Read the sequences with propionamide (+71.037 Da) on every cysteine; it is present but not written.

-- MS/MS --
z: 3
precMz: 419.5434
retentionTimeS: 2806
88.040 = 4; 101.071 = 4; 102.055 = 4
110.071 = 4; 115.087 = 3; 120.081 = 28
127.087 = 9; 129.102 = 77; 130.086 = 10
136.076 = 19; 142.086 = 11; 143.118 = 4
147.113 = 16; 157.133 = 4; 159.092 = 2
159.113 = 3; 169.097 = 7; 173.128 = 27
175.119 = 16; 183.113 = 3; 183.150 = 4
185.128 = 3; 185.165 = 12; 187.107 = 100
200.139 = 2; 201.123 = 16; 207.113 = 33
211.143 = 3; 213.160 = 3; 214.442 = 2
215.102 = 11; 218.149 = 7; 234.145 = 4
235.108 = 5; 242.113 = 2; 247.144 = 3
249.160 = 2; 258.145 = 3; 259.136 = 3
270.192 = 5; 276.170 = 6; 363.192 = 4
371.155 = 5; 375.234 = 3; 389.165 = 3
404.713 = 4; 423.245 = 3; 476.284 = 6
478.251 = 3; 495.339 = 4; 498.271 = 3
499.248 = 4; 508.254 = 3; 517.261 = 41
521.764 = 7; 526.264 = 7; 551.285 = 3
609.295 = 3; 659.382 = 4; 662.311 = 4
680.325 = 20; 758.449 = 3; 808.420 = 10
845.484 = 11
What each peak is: no ion series assigned
Shortlist: not identified

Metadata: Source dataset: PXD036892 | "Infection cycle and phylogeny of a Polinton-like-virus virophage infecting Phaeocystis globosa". Conditions of this sample: method: Q Exactive HF. enzyme=trypsin. The data were collected using HCD fragmentation.